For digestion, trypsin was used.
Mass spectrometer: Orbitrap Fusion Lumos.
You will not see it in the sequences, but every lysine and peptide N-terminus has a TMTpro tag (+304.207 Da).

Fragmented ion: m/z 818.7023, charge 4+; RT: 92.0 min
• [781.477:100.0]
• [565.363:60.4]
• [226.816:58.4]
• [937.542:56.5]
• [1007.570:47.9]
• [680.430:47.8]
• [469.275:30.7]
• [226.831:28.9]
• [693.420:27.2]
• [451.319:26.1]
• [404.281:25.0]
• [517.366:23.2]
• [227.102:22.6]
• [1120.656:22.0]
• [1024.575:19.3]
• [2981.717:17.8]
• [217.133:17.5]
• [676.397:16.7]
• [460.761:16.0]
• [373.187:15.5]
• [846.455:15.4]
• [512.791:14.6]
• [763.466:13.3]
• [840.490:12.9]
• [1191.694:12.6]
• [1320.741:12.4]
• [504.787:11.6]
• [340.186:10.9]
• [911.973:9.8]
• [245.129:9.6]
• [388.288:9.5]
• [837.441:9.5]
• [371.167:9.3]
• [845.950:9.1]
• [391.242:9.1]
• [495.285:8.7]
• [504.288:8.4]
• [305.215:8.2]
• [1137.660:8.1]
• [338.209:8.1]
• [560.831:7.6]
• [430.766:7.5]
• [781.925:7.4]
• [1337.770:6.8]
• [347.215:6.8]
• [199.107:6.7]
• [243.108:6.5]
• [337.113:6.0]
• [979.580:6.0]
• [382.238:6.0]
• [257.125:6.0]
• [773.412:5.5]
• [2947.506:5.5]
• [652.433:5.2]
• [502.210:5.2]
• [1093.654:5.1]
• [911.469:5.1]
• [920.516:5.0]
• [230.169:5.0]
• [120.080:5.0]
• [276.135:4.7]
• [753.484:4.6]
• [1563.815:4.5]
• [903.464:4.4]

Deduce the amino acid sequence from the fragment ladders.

The precursor, m/z 818.7023 with charge state 4+, has neutral mass 3270.780 Da.

y ladder, starting at 19.018 for water plus a proton, read from the C-terminus:
y1 451.319: +432.301 = K(+304.21)
y2 565.363: +114.044 = N
y3 693.420: +128.057 = Q
y4 840.490: +147.070 = F
y5 937.542: +97.052 = P
y6 1024.575: +87.033 = S
y7 1137.660: +113.085 = L/I
y9 1337.770: +200.110 = a gap (could be L/I + S, or T + V, in either order)
From the last y ion to the whole peptide (MH+): 1934.02 = a gap (residues unknown)

Stepping through the b ions from the N-terminus, beginning from a proton (1.007):
b1 404.281: +403.274 = V with the terminal +304.21
b2 517.366: +113.085 = L/I
b3 680.430: +163.064 = Y
b4 781.477: +101.047 = T
b6 1007.570: +226.093 = a gap (could be E + P, in either order)
b7 1120.656: +113.086 = L/I
b8 1191.694: +71.038 = A
b9 1320.741: +129.047 = E

Between the cleavages of b 1320.741 and y 1337.770, by the precursor mass: 614.28 = a gap (residues unknown)

Together the steps give VLYT[226.093]LAE[614.28][200.110]LSPFQNK, with each open stretch written as its mass. Mass does not tell L from I, so L stands for either.

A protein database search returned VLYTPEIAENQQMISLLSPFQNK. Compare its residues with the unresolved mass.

The gap of 226.093 is PE, calculated 226.095.
The gap of 614.28 is NQQMI, calculated 614.285.
The gap of 200.110 is SL, calculated 200.116.
The peptide's calculated mass is 3270.782 Da.

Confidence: confident, 99%
Identified fragments: 120.080: Imm-F | 199.107: internal-TP | 217.133: internal-PF-CO | 227.102: internal-PE | 243.108: internal-NQ | 245.129: internal-PF | 257.125: internal-QQ | 276.135: internal-FQ | 305.215: tag ion | 340.186: internal-PEI | 347.215: y3++ | 371.167: internal-NQQ | 373.187: internal-QMI | 404.281: b1 | 451.319: y1 | 460.761: y5-NH3++ | 469.275: y5++ | 502.210: internal-NQQM | 512.791: y6++ | 517.366: b2 | 565.363: y2 | 652.433: a3 | 676.397: y3-NH3 | 680.430: b3 | 693.420: y3 | 753.484: a4 | 763.466: b4-H2O | 781.477: b4 | 840.490: y4 | 920.516: y5-NH3 | 937.542: y5 | 979.580: a6 | 1007.570: b6 | 1024.575: y6 | 1120.656: b7 | 1137.660: y7 | 1191.694: b8 | 1320.741: b9 | 1337.770: y9